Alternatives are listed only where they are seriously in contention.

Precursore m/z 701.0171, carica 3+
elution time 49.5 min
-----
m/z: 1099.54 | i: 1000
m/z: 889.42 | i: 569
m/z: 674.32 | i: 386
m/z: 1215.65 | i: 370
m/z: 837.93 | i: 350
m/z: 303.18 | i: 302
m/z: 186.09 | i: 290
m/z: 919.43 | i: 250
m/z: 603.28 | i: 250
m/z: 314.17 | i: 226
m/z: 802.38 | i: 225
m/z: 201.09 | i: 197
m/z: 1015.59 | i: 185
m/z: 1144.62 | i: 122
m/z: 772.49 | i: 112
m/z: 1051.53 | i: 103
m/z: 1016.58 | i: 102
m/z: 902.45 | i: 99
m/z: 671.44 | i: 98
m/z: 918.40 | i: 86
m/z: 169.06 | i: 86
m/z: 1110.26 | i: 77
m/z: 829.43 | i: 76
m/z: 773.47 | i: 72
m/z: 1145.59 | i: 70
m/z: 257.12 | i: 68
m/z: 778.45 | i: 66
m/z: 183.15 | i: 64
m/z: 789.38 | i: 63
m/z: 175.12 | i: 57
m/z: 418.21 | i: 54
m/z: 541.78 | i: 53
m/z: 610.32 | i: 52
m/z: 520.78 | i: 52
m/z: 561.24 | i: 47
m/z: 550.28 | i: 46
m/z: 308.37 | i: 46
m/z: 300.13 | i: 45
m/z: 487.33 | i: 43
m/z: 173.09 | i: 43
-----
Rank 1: IGM(ox)D(cam)ALQVTPISQANADQR
Confidence in the match: 0.50
Not ruled out: (cam)-IGM(ox)DALQVTPISQANADQR, 0.20; another sequence or form, 0.30
Labelled peaks (best match):
- y1, 175.12
- int(AN), 186.09
- int(ANA), 257.12
- y2, 303.18
- y3, 418.21
- y10^2+, 550.28
- b5, 561.24
- y5, 603.28
- b6-CH4SO, 610.32
- b6, 674.32
- b7, 802.38
- y8, 889.42
- b10, 1099.54

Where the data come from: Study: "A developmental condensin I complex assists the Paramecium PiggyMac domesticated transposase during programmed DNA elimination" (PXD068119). The sample under study is from Paramecium tetraurelia. Digestion protease: trypsin. The peptides were measured on timsTOF Pro 2.